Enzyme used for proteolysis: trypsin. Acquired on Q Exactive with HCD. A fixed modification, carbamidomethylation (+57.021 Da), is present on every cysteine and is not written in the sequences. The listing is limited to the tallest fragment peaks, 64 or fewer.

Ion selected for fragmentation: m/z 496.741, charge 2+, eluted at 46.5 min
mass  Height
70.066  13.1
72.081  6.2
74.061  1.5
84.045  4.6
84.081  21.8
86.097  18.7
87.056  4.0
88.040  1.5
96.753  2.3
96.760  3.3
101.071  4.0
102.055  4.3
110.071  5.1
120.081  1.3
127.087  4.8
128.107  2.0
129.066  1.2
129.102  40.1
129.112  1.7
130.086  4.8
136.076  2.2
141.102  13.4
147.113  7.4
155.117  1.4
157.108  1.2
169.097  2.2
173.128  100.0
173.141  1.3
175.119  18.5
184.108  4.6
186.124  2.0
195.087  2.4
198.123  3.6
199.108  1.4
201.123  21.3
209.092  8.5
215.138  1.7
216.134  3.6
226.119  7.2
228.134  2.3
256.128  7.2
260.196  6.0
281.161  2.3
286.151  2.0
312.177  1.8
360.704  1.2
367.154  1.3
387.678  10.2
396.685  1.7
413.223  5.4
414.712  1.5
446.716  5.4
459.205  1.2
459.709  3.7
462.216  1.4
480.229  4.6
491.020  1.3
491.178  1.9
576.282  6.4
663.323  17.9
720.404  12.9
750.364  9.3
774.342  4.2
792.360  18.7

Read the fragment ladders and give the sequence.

The precursor m/z of 496.741 at charge 2+ translates to a neutral mass of 991.467 Da.

Reading the y ions from the C-terminus, with water plus a proton (19.018) as the start:
y1 175.119: +156.101 = R
y2 312.177: +137.058 = H
y3 413.223: +101.046 = T
y4 576.282: +163.059 = Y
y5 663.323: +87.041 = S
y6 792.360: +129.037 = E
Intact peptide (MH+) less the final y ion: 200.11 = a mass that would fit L/I + S, or T + V

What the steps support is [200.11 Da]ESYTHR; they leave the rest open.

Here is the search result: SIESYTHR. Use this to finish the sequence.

200.11 Da is SI, whose residues add up to 200.116.
Peptide mass: 991.472 Da (calculated).

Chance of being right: 0.99
Peaks accounted for: 175.119 is y(1) +R, 312.177 is y(2) +H, 413.223 is y(3) +T, 576.282 is y(4) +Y, 663.323 is y(5) +S, 792.360 is y(6) +E, 396.685 is y(6)(2+), 201.123 is b(2) +SI, 157.108 is y(1)-18, 774.342 is y(6)-18, 387.678 is y(6)-18(2+), 173.128 is a(2), 74.061 is immonium T, 84.045 is immonium E-18, 86.097 is immonium L/I, 102.055 is immonium E, 110.071 is immonium H, 129.112 is immonium R, 136.076 is immonium Y